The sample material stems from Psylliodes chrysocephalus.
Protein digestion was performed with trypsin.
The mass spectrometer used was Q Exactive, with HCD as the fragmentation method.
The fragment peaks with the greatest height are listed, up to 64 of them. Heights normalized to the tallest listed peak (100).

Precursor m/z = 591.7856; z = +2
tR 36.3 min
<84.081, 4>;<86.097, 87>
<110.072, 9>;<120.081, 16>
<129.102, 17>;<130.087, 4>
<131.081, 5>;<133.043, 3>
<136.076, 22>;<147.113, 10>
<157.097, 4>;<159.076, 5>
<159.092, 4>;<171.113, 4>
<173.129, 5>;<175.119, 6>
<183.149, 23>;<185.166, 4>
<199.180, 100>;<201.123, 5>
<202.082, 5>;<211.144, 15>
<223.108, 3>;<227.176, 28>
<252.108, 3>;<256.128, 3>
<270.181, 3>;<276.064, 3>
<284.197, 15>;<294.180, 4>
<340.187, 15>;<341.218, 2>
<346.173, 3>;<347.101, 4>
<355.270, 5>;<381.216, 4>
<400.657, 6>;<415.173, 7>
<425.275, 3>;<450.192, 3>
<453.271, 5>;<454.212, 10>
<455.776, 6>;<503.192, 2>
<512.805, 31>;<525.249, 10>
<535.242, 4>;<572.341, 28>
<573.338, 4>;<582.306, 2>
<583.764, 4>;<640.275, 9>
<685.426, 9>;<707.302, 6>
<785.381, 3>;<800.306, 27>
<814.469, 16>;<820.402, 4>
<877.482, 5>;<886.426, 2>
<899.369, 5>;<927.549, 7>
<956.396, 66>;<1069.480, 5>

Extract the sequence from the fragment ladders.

Precursor m/z = 591.7856, charge = 2+, neutral mass = 1181.557 Da.

y series read C-terminus first; origin at water plus a proton (19.018):
y1 147.113: +128.095 = K
y2 294.180: +147.067 = F
y3 454.212: +160.032 = C(+57.02)
y4 525.249: +71.037 = A
y5 640.275: +115.026 = D
y6 800.306: +160.031 = C(+57.02)
y7 899.369: +99.063 = V
y8 956.396: +57.027 = G
y9 1069.480: +113.084 = L/I
Delta mass, final y ion to intact peptide (MH+): 113.08 = L/I

b series, N-terminal residue first, counted from a proton (1.007):
b2 227.176: +226.169 = a mass that would fit L/I + L/I
b3 284.197: +57.021 = G

The peptide matched here is IIGVC[Carbamidomethyl]DAC[Carbamidomethyl]FK; its mass is calculated as 1181.557 Da. The ladders do not distinguish L from I.

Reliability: 0.99
Identified fragments: 199.18 a2; 86.10 imm L/I; 956.40 y8; 227.18 b2; 800.31 y6; 129.10 y1-H2O; 120.08 imm F; 284.20 b3; 525.25 y4; 147.11 y1; 454.21 y3; 640.28 y5; 400.66 y6 2+; 899.37 y7; 1069.48 y9; 294.18 y2; 347.10 internal-C[Carbamidomethyl]DA; 535.24 y9 2+; 171.11 internal-IG; 84.08 imm K-NH3; 130.09 y1-NH3; 157.10 internal-GV; 133.04 imm C(cam); 450.19 y7 2+; 276.06 internal-C[Carbamidomethyl]D; 270.18 internal-IGV